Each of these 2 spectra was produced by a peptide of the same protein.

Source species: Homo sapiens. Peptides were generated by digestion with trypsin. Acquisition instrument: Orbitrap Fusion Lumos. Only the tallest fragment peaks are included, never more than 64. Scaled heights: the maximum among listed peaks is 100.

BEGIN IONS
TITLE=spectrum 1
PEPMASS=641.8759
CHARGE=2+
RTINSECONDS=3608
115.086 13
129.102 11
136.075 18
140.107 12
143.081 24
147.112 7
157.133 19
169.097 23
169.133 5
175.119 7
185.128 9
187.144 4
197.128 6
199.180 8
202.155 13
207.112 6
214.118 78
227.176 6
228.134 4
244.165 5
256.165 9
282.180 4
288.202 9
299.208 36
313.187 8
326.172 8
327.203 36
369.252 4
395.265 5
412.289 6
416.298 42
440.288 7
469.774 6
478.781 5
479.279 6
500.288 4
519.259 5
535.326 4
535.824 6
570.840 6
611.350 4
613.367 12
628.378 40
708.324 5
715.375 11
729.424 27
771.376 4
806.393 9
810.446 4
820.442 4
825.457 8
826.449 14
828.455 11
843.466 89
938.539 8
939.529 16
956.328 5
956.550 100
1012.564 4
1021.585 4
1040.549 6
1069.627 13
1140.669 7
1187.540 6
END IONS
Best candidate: AAAILNTPDLRK 99%
Marked peaks: 956.550 -> y(8)+; 843.466 -> y(7)+; 214.118 -> b(3)+; 416.298 -> y(3)+; 628.378 -> y(5)+; 299.208 -> a(4)+; 327.203 -> b(4)+; 729.424 -> y(6)+; 143.081 -> b(2)+; 157.133 -> int AI-CO; 939.529 -> y(8)-NH3+; 826.449 -> y(7)-NH3+; 115.086 -> a(2)+; 1069.627 -> y(9)+; 129.102 -> y(1)-H2O+; 256.165 -> int AAI; 185.128 -> int AI; 938.539 -> y(8)-H2O+; 326.172 -> int PDL; 199.180 -> int IL-CO; 825.457 -> y(7)-H2O+; 147.112 -> y(1)+; 440.288 -> b(5)+; 1140.669 -> y(10)+; 570.840 -> y(10)++; 469.774 -> y(8)-H2O++; 479.279 -> y(8)++ isotope; 412.289 -> a(5)+; 227.176 -> int IL; 535.824 -> y(9)++ isotope; 478.781 -> y(8)++; 535.326 -> y(9)++; 228.134 -> int LN; 611.350 -> y(5)-NH3+

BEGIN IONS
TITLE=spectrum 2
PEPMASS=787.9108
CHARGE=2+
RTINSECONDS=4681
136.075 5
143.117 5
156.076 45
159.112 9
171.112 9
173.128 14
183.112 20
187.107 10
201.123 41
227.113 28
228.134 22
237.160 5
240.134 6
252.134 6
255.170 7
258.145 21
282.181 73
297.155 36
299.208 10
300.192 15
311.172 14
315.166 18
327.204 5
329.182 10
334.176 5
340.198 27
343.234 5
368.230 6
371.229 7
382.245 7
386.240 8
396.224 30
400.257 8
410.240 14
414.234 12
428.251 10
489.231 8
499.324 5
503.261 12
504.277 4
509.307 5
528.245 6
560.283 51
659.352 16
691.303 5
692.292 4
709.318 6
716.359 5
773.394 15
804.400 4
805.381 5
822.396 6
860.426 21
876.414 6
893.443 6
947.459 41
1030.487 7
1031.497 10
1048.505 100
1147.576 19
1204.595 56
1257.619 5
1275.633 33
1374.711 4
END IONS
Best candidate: ISVAGVTSSNVGYLAH 99%
Marked peaks: 1048.505 -> y(10)+; 282.181 -> b(3)-H2O+; 1204.595 -> y(12)+; 560.283 -> y(5)+; 156.076 -> y(1)+; 201.123 -> b(2)+; 947.459 -> y(9)+; 1275.633 -> y(13)+; 227.113 -> y(2)+; 340.198 -> y(3)+; 228.134 -> int VAG; 258.145 -> int SVA; 860.426 -> y(8)+; 183.112 -> b(2)-H2O+; 1147.576 -> y(11)+; 315.166 -> int SVAG; 659.352 -> y(6)+; 773.394 -> y(7)+; 300.192 -> b(3)+; 173.128 -> a(2)+; 410.240 -> b(5)-H2O+; 503.261 -> y(4)+; 329.182 -> int AGVT; 428.251 -> b(5)+; 187.107 -> int SV; 159.112 -> int SV-CO; 171.112 -> int VA; 400.257 -> a(5)+; 1030.487 -> y(10)-H2O+; 371.229 -> b(4)+; 240.134 -> int SVA-H2O; 334.176 -> int GYL; 509.307 -> b(6)-H2O+; 1257.619 -> y(13)-H2O+; 343.234 -> a(4)+; 327.204 -> int VAGV; 143.117 -> int VA-CO; 136.075 -> imm(Y); 1374.711 -> y(14)+

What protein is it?
Aspartate aminotransferase, mitochondrial (GOT2, P00505).

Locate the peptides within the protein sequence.
AAAILNTPDLRK (327-338), ISVAGVTSSNVGYLAH (408-423).

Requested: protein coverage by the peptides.
In residues: 28 of 430, or 7%.